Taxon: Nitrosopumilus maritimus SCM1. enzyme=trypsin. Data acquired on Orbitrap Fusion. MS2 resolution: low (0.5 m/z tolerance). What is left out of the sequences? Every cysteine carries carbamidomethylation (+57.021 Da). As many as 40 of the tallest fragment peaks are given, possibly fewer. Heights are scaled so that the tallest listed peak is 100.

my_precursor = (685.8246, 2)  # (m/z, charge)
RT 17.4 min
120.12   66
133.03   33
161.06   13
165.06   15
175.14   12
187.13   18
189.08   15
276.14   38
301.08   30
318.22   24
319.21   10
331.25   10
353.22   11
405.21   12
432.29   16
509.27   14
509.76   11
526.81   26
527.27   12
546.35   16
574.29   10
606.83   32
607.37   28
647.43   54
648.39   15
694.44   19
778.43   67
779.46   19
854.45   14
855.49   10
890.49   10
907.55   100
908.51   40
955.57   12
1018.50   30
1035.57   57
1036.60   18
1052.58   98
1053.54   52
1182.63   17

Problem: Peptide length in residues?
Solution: 12 amino acid residues.

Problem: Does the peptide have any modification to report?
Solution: No, none.

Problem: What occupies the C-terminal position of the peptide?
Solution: It is arginine (R).

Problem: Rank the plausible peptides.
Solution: TSFQEMTNTGVR
Assignment confidence: very strong, 99%

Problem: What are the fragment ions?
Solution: 907.55 is y(8), 778.43 is y(7), 120.12 is imm F, 1035.57 is y(9), 647.43 is y(6), 908.51 is y(8) iso1, 1018.50 is y(9)-NH3, 318.22 is b(3)-H2O, 779.46 is y(7) iso1, 1036.60 is y(9) iso1, 1182.63 is y(10), 546.35 is y(5), 432.29 is y(4), 189.08 is b(2), 648.39 is y(6) iso1, 509.27 is y(9)-H2O++, 161.06 is a(2), 175.14 is y(1), 331.25 is y(3), 890.49 is y(8)-NH3